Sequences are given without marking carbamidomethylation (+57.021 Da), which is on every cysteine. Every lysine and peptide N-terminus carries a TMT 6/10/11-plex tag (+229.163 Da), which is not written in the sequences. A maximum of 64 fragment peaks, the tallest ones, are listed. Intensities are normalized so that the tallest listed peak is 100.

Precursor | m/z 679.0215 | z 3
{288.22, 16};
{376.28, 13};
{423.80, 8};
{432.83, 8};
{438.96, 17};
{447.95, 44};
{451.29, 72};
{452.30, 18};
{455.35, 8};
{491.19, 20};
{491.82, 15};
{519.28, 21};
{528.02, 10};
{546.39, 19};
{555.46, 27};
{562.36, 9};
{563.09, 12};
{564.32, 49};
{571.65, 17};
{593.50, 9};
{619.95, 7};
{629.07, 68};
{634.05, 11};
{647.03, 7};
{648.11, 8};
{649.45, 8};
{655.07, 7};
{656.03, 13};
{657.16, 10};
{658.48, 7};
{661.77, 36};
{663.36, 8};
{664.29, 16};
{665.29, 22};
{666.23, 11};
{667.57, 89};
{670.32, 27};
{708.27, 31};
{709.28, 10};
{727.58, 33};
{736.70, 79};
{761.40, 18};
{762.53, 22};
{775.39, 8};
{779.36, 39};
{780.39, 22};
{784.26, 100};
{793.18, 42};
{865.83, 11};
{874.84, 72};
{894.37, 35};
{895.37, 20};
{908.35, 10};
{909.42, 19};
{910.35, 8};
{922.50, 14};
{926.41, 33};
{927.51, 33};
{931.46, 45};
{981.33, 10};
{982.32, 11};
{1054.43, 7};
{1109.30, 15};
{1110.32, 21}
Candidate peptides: {"LSYDWSQFNTLYLR": "99%"}
Monoisotopic mass: 2034.0414 Da; Precursor mass error: +0.6 ppm; Intensity explained: 53%; Bond coverage: 10 of 13; Observed mass: 2034.043 Da
Peaks accounted for:
  736.70 b10++
  451.29 y3+
  874.84 b12++
  629.07 b8++
  564.32 y4+
  931.46 b13++
  793.18 b11++
  779.36 y6+
  894.37 b5+
  926.41 y7+
  708.27 b4+
  555.46 b7++
  665.29 y5+
  780.39 y6+ isotope
  895.37 b5+ isotope
  909.42 y7-NH3+
  761.40 y6-H2O+
  452.30 y3+ isotope
  288.22 y2+
  664.29 y10++
  666.23 y5+ isotope
  528.02 y8++
  981.33 b6+
  709.28 b4+ isotope
  562.36 y9-H2O++
  910.35 y7-NH3+ isotope
  1054.43 y8+
  619.95 b8-H2O++

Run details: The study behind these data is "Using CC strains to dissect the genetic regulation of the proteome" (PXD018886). Source organism: Mus musculus. The sample: material: liver; strain: Collaborative Cross inbred strains (mixed); mixed: 10 Collaborative Cross mice of both sexes plus pooled reference channel. Digest: trypsin. MS/MS on Orbitrap Fusion Lumos, fragmentation by CID. The fragment scans are low resolution (about ±0.5 m/z).